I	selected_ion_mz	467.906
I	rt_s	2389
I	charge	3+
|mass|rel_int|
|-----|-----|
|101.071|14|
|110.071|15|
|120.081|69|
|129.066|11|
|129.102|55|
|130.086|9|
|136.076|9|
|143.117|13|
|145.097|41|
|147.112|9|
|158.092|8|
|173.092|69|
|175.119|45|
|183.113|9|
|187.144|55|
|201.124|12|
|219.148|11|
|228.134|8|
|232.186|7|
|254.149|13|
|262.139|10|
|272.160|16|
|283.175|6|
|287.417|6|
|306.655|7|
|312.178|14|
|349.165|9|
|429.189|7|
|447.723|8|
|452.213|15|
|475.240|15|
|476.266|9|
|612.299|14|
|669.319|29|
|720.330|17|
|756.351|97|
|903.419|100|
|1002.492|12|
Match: AGVTAVFSGHYHR (99%)
PTMs: none | Calculated mass: 1400.6949 Da | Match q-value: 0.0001 | Source protein: Serine/threonine-protein phosphatase CPPED1 (CPPED1, A0ABI7WIN5) | Residues: 237-249 | Protein's organism: Felis catus
Peak labels: a2 at 101.071; immonium H at 110.071; immonium F at 120.081; b2 at 129.066; immonium Y at 136.076; int. TA-CO at 145.097; y1-NH3 at 158.092; int. TA at 173.092; y1 at 175.119; int. VT-H2O at 183.113; int. VT at 201.124; b3 at 228.134; int. VTA-H2O at 254.149; int. VTA at 272.160; y4 2+ at 306.655; y2 at 312.178; int. FSGH at 429.189; y7 2+ at 452.213; y3 at 475.240; y4 at 612.299; y5 at 669.319; y6 at 756.351; y7 at 903.419; y8 at 1002.492

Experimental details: organism=Felis catus. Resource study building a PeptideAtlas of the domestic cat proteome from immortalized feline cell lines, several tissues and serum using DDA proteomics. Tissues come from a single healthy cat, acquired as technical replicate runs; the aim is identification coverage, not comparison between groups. Sample details: material: brain tissue; health: healthy. The sample was digested using trypsin. Spectra from Q Exactive HF, fragmentation method HCD.